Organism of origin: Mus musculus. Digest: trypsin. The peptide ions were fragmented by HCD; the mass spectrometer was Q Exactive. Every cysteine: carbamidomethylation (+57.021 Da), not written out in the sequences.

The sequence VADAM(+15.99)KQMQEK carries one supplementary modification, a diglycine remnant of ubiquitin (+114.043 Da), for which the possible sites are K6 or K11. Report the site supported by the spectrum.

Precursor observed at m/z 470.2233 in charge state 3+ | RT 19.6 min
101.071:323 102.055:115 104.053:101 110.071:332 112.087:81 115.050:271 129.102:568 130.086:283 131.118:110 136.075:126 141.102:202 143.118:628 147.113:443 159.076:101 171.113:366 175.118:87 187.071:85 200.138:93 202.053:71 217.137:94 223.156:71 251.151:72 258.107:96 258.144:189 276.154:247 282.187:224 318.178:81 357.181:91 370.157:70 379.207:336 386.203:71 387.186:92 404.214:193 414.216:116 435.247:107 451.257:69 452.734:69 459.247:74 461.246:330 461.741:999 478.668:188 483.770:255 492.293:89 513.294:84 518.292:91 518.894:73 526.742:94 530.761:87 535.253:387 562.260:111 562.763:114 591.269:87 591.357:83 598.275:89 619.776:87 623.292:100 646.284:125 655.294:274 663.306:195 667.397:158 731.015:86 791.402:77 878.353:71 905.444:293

Localization to K6 is in line with y1 at 147.113, y2 at 276.154 and y4 at 535.253; localization to K11 is not. The site is K6: VADAM(+15.99)K(+114.04)QMQEK.

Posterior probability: 0.99
Fragment annotation:
y1	147.113
y2	276.154
y3	404.214
y4	535.253
y5	663.306
y6	905.444
y7 2+	526.742
y8 2+	562.260
y9 2+	619.776
y10 2+	655.294
b2	171.113
b4	357.181
y1-H2O	129.102
y1-NH3	130.086
y3-H2O	386.203
y3-NH3	387.186
y5-NH3	646.284
y10-CH4SO 2+	623.292
a2	143.118
a3	258.144
ADA internal	258.107
immonium Q	101.071
immonium E	102.055
immonium M	104.053
y8 2+ isotope	562.763